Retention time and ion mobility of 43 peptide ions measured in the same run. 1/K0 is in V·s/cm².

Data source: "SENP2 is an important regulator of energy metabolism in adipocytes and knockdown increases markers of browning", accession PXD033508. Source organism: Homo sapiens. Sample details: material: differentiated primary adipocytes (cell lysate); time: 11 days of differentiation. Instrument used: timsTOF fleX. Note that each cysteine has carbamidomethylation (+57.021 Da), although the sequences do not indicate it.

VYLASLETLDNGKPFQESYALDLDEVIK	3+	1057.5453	76.0	1.088
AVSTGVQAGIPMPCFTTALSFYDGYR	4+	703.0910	79.2	0.958
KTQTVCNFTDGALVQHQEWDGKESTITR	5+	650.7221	29.8	0.895
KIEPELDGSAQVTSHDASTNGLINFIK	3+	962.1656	46.0	1.018
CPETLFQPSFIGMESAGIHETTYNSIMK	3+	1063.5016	65.5	1.065
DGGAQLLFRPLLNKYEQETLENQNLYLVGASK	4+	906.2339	74.6	1.046
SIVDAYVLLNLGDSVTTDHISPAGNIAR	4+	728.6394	76.6	0.942
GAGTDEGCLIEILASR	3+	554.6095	62.6	0.804
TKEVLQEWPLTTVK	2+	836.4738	41.1	1.087
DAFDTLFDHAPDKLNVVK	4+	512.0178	52.6	0.817
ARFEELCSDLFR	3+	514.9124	44.3	0.753
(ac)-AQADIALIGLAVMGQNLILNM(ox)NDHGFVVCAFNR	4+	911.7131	81.7	1.083
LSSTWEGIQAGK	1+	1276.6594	25.3	1.540
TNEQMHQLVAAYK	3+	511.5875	19.6	0.775
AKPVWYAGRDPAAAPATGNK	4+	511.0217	13.3	0.821
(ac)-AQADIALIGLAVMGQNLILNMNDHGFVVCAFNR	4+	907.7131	82.4	1.085
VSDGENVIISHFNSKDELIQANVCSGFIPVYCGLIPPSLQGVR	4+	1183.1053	77.3	1.029
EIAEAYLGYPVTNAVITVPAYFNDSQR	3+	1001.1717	76.1	1.049
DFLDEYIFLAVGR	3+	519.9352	80.6	0.786
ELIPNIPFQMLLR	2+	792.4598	79.9	1.022
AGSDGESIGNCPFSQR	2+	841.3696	17.9	1.010
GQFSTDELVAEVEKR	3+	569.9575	44.0	0.837
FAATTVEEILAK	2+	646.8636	52.0	0.934
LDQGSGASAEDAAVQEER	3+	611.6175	9.3	0.876
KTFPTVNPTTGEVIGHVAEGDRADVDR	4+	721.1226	29.6	0.943
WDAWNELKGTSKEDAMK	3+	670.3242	33.2	0.928
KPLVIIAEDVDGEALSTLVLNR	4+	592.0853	73.4	0.866
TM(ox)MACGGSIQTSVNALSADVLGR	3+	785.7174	61.6	1.011
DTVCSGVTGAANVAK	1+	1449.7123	11.3	1.536
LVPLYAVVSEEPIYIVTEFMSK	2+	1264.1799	81.4	1.366
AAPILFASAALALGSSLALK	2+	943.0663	80.9	1.223
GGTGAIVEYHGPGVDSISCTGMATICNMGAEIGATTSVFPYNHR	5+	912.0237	74.0	1.103
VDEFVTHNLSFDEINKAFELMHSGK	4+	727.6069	65.9	0.912
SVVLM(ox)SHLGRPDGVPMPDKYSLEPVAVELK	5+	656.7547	45.8	0.991
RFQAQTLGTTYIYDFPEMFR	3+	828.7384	71.1	1.026
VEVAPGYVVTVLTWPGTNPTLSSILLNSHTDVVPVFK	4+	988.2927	80.0	1.201
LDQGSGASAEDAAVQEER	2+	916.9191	9.2	1.041
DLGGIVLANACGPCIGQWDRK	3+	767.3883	53.5	0.951
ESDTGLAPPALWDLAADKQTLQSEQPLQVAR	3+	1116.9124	66.5	1.063
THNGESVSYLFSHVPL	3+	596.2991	57.0	0.873
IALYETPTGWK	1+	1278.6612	38.3	1.540
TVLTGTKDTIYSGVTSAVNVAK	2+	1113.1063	41.6	1.241
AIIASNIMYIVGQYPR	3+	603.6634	71.1	0.849